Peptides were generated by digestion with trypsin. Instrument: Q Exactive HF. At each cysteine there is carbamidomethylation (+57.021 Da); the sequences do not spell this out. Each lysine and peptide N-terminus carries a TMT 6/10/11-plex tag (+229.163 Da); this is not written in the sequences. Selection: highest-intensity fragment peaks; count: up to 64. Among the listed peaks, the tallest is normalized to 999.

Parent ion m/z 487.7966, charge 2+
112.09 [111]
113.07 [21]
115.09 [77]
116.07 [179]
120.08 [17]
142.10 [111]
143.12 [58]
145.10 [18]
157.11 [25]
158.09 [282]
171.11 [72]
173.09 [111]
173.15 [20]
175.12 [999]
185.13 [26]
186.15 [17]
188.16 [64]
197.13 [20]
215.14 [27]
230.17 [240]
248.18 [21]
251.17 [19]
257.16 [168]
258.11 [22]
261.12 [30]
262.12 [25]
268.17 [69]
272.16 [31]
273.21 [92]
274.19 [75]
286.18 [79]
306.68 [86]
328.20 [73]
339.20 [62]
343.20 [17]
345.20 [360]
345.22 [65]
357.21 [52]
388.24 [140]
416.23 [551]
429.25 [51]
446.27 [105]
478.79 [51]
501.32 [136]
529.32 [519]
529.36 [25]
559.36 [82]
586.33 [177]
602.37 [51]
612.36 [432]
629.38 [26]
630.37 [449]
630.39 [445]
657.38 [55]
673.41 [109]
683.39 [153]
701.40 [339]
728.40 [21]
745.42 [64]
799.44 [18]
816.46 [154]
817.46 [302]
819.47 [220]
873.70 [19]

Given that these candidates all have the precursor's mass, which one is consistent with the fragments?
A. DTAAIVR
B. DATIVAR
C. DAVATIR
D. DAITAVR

Choice D, DAITAVR.

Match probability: 0.99
Peaks accounted for: imm R-NH3 112.09, internal AV-CO 143.12, internal TA-CO 145.10, y(1)-H2O 157.11, y(1)-NH3 158.09, internal AV 171.11, internal TA 173.09, y(1) 175.12, internal AI 185.13, internal IT-H2O 197.13, internal IT 215.14, cleaved tag 230.17, y(2)-NH3 257.16, internal AIT-H2O 268.17, internal TAV 272.16, y(2) 274.19, internal AIT 286.18, y(3)-NH3 328.20, b(1) 345.20, y(3) 345.22, internal AITA 357.21, a(2) 388.24, b(2) 416.23, y(4)-NH3 429.25, y(4) 446.27, p-H2O^2 478.79, a(3) 501.32, b(3) 529.32, y(5) 559.36, b(4)-H2O 612.36, a(5) 673.41, b(5)-H2O 683.39, b(5) 701.40